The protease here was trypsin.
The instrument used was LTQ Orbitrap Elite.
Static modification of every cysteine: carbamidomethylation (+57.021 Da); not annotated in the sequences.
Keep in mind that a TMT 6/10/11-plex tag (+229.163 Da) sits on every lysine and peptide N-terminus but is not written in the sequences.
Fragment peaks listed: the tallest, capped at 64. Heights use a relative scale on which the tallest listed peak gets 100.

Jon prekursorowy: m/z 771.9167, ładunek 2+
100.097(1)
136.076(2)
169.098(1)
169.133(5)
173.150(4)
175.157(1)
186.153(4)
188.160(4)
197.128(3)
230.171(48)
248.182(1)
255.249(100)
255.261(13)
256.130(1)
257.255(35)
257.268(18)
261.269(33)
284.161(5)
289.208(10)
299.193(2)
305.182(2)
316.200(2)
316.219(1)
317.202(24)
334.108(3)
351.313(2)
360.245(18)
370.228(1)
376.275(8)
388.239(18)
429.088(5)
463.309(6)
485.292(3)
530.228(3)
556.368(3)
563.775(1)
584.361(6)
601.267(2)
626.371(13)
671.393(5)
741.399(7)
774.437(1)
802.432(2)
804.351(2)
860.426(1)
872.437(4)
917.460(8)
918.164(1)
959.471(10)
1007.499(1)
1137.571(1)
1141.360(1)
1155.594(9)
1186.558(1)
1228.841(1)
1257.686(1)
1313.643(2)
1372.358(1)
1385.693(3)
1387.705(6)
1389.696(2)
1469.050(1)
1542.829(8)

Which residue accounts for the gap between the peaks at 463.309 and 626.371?
That is a gap of 163.062, so it matches tyrosine (Y) (residue mass 163.063).

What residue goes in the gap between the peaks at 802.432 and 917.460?
The spacing comes out at 115.028. That corresponds to aspartate (D), residue mass 115.027.

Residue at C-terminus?
Residue: lysine (K).

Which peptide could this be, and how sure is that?
1) SAPVAM[Oxidation]DYSK 99%

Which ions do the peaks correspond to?
| m/z | ion |
|---|---|
| 136.08 | Y immonium |
| 230.17 | cleaved tag |
| 289.21 | a1 |
| 317.20 | b1 |
| 334.11 | internal AM[Oxidation]D |
| 360.25 | a2 |
| 370.23 | b2-H2O |
| 376.28 | y1 |
| 388.24 | b2 |
| 463.31 | y2 |
| 485.29 | b3 |
| 530.23 | internal PVAM[Oxidation]D |
| 556.37 | a4 |
| 584.36 | b4 |
| 626.37 | y3 |
| 741.40 | y4 |
| 774.44 | a6 |
| 802.43 | b6 |
| 917.46 | b7 |
| 959.47 | y6 |
| 1155.59 | y8 |
| 1542.83 | precursor |